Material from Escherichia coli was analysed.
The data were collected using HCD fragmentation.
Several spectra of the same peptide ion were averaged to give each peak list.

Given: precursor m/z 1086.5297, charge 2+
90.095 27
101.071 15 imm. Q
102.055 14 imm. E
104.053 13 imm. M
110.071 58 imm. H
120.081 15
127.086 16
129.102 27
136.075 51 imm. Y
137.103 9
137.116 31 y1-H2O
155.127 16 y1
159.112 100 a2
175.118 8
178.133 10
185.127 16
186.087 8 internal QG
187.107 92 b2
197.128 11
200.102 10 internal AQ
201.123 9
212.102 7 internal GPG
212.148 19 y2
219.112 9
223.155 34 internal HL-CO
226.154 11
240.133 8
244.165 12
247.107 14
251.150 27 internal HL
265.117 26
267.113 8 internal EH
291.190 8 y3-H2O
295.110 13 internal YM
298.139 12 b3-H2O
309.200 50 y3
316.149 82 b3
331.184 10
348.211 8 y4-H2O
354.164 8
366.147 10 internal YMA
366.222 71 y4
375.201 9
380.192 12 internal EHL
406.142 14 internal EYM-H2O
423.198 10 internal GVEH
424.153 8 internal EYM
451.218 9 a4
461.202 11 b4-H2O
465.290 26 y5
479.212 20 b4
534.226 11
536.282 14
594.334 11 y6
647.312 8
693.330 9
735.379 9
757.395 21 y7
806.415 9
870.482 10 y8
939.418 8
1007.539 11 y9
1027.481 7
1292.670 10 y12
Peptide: SVEYMAAQGVEHLYEVGPGK[Label:13C(6)15N(2)] - 99%
PTMs: a heavy SILAC label on K20
Calculated mass: 2171.0449 Da
Bond coverage: 13 of 19
Source protein: Malonyl CoA-acyl carrier protein transacylase (fabD, P0AAI9)
Species: Escherichia coli